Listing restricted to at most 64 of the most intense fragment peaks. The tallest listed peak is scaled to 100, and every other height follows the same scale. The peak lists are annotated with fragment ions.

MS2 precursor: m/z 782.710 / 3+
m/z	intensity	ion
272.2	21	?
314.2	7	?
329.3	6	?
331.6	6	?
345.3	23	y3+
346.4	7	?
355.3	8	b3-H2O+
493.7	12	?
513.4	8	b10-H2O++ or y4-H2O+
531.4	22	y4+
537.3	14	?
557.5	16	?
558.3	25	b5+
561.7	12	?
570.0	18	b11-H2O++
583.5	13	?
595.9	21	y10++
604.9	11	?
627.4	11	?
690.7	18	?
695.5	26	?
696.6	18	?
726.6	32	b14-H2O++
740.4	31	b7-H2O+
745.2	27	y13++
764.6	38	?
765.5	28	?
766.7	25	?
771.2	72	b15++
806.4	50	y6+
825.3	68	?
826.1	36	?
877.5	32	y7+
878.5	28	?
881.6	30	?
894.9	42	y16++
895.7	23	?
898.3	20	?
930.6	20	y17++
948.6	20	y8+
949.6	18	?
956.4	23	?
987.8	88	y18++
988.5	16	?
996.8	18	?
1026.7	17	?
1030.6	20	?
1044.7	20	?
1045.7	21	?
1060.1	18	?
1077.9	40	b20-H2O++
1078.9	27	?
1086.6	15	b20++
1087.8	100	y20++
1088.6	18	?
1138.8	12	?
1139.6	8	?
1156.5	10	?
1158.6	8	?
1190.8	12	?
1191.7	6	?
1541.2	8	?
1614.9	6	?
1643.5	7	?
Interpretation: [Carbamyl]-ESLNASIVDAINQAADC[Carbamidomethyl]WGIR (prob. 0.85)
Modifications: carbamylation on the N-terminus and carbamidomethylation on C17 | Elemental formula: C98H156N30O35S | Calculated mass: 2345.1070 Da | Bonds covered: 12 of 20 | Source protein: Stomatin-like protein 2, mitochondrial (STOML2, Q9UJZ1) | Neutral mass: 2345.108 Da

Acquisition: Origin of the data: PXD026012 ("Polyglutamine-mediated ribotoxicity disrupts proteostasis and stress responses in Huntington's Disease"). The study's record names Homo sapiens and Mus musculus. Recorded for this sample: method: CID, ion trap MS/MS peak list (MaxQuant). The digest was prepared with trypsin. Fragment m/z values are accurate only to about 0.5.